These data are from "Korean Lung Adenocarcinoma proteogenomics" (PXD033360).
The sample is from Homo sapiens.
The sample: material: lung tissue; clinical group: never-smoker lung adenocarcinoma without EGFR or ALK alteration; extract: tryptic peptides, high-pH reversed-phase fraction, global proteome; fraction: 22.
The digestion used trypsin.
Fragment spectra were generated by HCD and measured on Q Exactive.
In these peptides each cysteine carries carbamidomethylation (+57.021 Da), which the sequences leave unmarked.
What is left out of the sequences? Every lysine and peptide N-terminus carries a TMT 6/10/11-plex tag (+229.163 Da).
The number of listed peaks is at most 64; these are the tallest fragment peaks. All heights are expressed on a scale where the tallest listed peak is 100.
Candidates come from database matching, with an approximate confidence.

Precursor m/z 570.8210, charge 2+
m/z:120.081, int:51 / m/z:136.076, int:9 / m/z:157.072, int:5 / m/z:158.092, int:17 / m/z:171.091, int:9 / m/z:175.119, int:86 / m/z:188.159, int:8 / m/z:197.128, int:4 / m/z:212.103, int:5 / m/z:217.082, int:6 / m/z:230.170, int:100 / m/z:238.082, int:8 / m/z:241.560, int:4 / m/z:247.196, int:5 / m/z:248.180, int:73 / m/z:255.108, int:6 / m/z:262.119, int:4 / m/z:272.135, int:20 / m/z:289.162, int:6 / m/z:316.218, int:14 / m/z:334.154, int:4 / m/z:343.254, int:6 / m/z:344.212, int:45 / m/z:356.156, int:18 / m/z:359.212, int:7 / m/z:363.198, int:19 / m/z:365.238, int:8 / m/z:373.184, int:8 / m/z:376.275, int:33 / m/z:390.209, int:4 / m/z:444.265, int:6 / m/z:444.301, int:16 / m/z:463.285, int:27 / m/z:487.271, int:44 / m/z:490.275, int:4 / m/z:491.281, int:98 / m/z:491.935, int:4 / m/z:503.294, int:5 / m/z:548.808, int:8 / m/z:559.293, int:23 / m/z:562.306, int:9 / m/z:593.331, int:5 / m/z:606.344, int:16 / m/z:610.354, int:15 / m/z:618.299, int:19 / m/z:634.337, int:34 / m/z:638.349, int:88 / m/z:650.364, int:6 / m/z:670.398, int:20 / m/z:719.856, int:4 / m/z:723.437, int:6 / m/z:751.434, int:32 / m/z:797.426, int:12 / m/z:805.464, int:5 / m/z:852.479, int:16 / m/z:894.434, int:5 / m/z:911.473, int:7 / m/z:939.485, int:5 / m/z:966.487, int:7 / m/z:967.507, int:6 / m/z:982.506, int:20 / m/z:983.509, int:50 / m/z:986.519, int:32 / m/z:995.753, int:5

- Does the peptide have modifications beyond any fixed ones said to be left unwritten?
  No, there is none to report.

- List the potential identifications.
  NFFLTNR (confident)

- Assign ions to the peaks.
  Imm-F at 120.08; y1-NH3 at 158.09; y1 at 175.12; tag ion at 230.17; y2-NH3 at 272.14; y2 at 289.16; a1 at 316.22; b1 at 344.21; y3-NH3 at 373.18; y3 at 390.21; a2 at 463.29; b2 at 491.28; y4 at 503.29; precursor-NH3++ at 562.31; a3 at 610.35; b3 at 638.35; y5 at 650.36; a4 at 723.44; b4 at 751.43; y6 at 797.43; b5 at 852.48

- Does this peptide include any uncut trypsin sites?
  No site was missed.

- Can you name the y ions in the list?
  y1, y2, y3, y4, y5 and y6.

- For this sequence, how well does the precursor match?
  From the calculated m/z, 570.8218, an error of -1.4 ppm follows.